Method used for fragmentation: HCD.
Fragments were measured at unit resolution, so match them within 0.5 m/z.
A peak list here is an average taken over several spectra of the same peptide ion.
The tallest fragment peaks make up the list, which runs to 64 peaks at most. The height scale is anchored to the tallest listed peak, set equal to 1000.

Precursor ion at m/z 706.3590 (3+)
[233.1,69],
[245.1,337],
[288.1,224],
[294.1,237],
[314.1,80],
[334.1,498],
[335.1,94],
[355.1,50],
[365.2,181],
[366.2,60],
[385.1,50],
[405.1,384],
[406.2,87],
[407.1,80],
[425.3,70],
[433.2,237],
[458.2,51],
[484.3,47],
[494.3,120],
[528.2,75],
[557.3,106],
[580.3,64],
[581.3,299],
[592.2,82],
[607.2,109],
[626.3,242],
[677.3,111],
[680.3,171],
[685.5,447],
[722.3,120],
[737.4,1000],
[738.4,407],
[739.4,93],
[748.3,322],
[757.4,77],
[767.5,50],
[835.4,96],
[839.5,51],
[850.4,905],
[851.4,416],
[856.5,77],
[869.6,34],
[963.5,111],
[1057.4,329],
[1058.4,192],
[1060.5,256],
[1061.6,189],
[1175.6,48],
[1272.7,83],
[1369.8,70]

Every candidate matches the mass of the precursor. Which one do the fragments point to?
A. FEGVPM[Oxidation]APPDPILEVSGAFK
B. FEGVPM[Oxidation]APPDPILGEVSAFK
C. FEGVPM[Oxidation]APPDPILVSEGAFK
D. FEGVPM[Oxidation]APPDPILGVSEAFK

D, that is, FEGVPM[Oxidation]APPDPILGVSEAFK. Matched b and y ions by option: 16 for A, 17 for B, 16 for C and 19 for D.

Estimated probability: 99%
Matched peaks: 294.1 -> y2, 334.1 -> b3, 365.2 -> y3, 366.2 -> y3 13C, 405.1 -> a4, 433.2 -> b4, 494.3 -> y4, 581.3 -> y5, 677.3 -> b6, 680.3 -> y6, 685.5 -> y13++, 737.4 -> y7, 738.4 -> y7 13C, 748.3 -> b7, 850.4 -> y8, 851.4 -> y8 13C, 963.5 -> y9, 1057.4 -> b10, 1058.4 -> b10 13C, 1060.5 -> y10, 1061.6 -> y10 13C, 1175.6 -> y11, 1272.7 -> y12, 1369.8 -> y13